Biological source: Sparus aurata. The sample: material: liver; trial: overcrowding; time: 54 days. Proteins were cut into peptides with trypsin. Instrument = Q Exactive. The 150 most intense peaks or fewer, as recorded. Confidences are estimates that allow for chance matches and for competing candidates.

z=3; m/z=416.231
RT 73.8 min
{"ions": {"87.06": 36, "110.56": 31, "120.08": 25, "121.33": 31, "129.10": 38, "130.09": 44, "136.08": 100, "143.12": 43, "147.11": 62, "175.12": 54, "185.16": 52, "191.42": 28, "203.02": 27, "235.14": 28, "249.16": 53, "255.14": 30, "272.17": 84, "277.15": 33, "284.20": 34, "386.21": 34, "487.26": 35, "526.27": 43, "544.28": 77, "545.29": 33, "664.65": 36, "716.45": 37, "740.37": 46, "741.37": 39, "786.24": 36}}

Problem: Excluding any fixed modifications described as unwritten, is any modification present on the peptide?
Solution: No modifications to list.

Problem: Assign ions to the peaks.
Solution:
* 175.12 = y1
* 272.17 = y2
* 386.21 = y3
* 487.26 = y4
* 544.28 = y5
* 277.15 = b2
* 255.14 = y2-17
* 526.27 = y5-18
* 740.37 = y7-18
* 249.16 = a2
* 87.06 = imm(N)
* 136.08 = imm(Y)
* 545.29 = y5 isotope
* 741.37 = y7-18 isotope

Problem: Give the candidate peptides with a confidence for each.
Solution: IYVIDVGTNPR [very high]